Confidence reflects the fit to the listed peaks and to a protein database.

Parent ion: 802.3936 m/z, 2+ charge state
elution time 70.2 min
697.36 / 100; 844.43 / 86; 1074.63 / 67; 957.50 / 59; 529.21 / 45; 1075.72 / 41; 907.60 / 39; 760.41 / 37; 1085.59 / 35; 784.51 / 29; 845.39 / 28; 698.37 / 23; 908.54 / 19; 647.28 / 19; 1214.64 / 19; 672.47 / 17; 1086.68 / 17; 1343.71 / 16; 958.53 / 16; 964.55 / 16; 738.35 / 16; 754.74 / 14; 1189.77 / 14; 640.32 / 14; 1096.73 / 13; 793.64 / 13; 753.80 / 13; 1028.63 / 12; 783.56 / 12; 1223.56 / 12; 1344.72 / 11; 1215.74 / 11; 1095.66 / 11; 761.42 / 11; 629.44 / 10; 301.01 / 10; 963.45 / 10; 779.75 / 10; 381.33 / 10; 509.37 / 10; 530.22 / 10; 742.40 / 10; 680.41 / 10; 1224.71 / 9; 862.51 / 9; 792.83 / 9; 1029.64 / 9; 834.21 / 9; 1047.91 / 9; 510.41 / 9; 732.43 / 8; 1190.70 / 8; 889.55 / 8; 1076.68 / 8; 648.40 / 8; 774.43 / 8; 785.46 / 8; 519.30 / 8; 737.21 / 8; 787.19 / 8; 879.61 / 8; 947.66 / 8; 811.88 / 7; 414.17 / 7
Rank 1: FLEEGALFGMQSFK (99%)
Modifications: none; Monoisotopic mass: 1602.7752 Da; Explained intensity: 62%; Order not shown by the fragments: F1-L2, S12-K14
Peak assignments: y3 at 381.33, y4 at 509.37, y5 at 640.32, y6 at 697.36, y7 at 844.43, y8 at 957.50, y9 at 1028.63, y10 at 1085.59, y11 at 1214.64, y12 at 1343.71, y12++ at 672.47, b4 at 519.30, b6 at 647.28, b7 at 760.41, b8 at 907.60, b9 at 964.55, b10 at 1095.66, b11 at 1223.56, b7-H2O at 742.40, b8-H2O at 889.55, a7 at 732.43, a8 at 879.61, precursor-H2O++ at 793.64, b6 isotope at 648.40, y6 isotope at 698.37, b7 isotope at 761.42, y7 isotope at 845.39, b8 isotope at 908.54, y8 isotope at 958.53, y9 isotope at 1029.64, y10 isotope at 1086.68, y11 isotope at 1215.74, b11 isotope at 1224.71, y12 isotope at 1344.72

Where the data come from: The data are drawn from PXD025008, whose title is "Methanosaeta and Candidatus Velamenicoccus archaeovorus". Recorded for this sample: run type: fraction series; organism: Methanosaeta and Candidatus Velamenicoccus archaeovorus (enrichment culture); material: cells; medium: methanogenic medium with limonene as carbon source; extract: 10 000 S pellet (10kS cells); fraction: gel slice 01. The digesting enzyme was trypsin. Instrument = LTQ Orbitrap Velos; fragmentation = CID. Fragment masses are of low resolution, good to about 0.5 m/z.